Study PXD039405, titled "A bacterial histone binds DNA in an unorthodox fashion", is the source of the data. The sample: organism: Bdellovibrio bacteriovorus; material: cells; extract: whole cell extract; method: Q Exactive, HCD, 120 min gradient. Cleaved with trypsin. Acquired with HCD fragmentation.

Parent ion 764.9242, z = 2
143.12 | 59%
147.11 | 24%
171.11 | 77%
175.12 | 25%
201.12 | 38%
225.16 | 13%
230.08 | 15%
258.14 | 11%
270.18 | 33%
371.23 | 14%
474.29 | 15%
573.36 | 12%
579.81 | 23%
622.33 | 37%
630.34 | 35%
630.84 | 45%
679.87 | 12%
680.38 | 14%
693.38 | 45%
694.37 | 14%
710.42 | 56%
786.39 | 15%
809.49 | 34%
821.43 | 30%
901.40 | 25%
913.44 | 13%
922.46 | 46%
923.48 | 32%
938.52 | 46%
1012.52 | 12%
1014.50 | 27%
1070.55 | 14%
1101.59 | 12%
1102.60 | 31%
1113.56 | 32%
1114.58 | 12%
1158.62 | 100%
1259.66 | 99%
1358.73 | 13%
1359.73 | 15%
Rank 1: GIVTGYEVHVDLVK - 50%; GLVTGYEVHVDLVK - 50%
Mass alone cannot separate the I and L versions.
Assignments for the first candidate:
143.12  a2
147.11  y1
171.11  b2
201.12  internal VT
258.14  internal VTG
270.18  b3
371.23  b4
474.29  y4
573.36  y5
579.81  y10(2+)
630.34  y11(2+)
630.84  y11(2+) iso1
679.87  y12(2+)
710.42  y6
809.49  y7
938.52  y8
1101.59  y9
1158.62  y10
1259.66  y11
1358.73  y12
1359.73  y12 iso1